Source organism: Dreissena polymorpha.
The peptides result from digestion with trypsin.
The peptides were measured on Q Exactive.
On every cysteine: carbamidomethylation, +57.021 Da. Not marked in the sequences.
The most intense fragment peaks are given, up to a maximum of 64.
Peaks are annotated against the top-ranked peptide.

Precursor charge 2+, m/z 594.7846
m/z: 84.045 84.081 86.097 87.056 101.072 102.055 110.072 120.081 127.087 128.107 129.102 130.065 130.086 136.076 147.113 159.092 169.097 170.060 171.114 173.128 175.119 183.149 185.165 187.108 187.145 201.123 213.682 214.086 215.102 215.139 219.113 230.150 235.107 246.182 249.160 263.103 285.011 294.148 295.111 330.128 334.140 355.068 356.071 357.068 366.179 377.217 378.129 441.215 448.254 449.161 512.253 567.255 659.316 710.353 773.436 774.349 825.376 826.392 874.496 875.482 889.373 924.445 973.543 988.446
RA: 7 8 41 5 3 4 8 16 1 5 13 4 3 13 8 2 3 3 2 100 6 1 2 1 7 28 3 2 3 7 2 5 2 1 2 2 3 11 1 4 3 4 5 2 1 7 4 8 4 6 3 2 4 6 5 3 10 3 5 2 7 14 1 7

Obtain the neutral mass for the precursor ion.
1187.555 Da, which is the difference m/z − 1.00728 multiplied by 2.

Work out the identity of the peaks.
* 173.128 = a2
* 86.097 = Imm-L/I
* 201.123 = b2
* 120.081 = Imm-F
* 924.445 = y8-CH4SO
* 129.102 = y1-H2O
* 294.148 = y2
* 825.376 = y7-CH4SO
* 441.215 = y3
* 84.081 = Imm-K-NH3
* 147.113 = y1
* 377.217 = y3-CH4SO
* 889.373 = y7
* 988.446 = y8
* 710.353 = y6-CH4SO
* 230.150 = y2-CH4SO
* 378.129 = int DDF
* 448.254 = y4-CH4SO
* 330.128 = int VDD
* 659.316 = y5
* 334.140 = int DFA
* 774.349 = y6
* 130.086 = y1-NH3
* 512.253 = y4
* 215.102 = int VD
* 263.103 = int DF
* 219.113 = int FA
* 235.107 = int DF-CO
* 295.111 = int FM[Oxidation]
* 187.108 = int VD-CO
* 366.179 = int FAF

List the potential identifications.
SIVDDFAFM[Oxidation]K (99%)